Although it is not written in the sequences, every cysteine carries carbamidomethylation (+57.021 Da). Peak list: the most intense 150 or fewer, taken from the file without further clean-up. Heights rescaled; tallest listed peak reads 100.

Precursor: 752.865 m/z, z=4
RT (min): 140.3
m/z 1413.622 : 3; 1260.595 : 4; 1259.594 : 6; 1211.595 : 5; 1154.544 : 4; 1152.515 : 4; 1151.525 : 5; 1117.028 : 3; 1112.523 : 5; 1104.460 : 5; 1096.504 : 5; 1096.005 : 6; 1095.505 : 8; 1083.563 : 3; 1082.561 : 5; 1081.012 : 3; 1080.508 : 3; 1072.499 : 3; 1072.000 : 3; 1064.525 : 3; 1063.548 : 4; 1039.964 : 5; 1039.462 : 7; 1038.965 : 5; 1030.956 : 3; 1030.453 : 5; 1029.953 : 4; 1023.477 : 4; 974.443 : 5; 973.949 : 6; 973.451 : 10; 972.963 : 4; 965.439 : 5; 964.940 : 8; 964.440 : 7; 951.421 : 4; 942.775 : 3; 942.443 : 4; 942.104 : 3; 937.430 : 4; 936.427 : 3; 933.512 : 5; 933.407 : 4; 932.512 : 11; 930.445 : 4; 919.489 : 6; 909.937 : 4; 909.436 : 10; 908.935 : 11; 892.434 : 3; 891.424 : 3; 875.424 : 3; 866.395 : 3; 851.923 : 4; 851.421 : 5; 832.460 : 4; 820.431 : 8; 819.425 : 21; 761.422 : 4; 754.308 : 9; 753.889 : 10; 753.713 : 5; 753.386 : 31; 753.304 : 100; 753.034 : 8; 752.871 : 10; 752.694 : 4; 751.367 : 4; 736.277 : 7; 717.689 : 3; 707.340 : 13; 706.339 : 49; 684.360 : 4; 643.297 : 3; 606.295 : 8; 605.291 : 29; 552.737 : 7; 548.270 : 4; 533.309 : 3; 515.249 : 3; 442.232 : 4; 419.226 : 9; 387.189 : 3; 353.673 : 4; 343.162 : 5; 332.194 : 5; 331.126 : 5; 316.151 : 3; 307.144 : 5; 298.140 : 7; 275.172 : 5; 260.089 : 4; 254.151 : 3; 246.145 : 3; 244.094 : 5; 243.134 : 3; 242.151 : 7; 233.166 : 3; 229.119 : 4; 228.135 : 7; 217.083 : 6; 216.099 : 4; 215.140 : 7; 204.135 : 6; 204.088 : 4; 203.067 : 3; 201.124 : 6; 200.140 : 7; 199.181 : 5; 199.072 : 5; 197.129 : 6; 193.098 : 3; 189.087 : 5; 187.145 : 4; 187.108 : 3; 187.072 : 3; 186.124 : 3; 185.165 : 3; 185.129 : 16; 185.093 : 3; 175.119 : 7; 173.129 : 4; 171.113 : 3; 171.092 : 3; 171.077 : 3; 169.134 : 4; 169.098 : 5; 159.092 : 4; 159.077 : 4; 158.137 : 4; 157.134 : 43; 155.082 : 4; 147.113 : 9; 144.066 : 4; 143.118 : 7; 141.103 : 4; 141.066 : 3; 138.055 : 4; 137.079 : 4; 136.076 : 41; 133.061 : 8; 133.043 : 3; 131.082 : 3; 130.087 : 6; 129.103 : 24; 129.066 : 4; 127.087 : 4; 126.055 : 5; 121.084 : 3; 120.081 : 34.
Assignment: DTVATTLFNTQDSSDLAERPEDVVEGAK - very likely
Modifications: none | Molecular formula: C126H202N34O51 | Intensity explained: 18% | Bonds covered: 9 of 27 | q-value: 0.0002
What each peak is: imm. F at 120.081, imm. F 13C at 121.084, y1-H2O at 129.103, y1-NH3 at 130.087, y1 at 147.113, a2 at 189.087, b2-H2O at 199.072, y2-H2O at 200.140, y2-NH3 at 201.124, b2 at 217.083, y3 at 275.172, b3-H2O at 298.140, b3 at 316.151, b4 at 387.189, b7-H2O at 684.360, parent⁴⁺ at 752.871, y16²⁺ at 851.421, y16²⁺ 13C at 851.923, y17²⁺ at 908.935, y17²⁺ 13C at 909.436, y17²⁺ 13C2 at 909.937, y18²⁺ at 972.963, b10 at 1064.525, y20-NH3²⁺ at 1072.000, y20-NH3²⁺ 13C at 1072.499, y20²⁺ at 1080.508, y20²⁺ 13C at 1081.012, y11-NH3 at 1211.595

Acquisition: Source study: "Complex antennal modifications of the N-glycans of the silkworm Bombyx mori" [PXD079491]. The sample was obtained from Bombyx mori. enzyme=trypsin. Spectra from Q Exactive HF, fragmentation method HCD.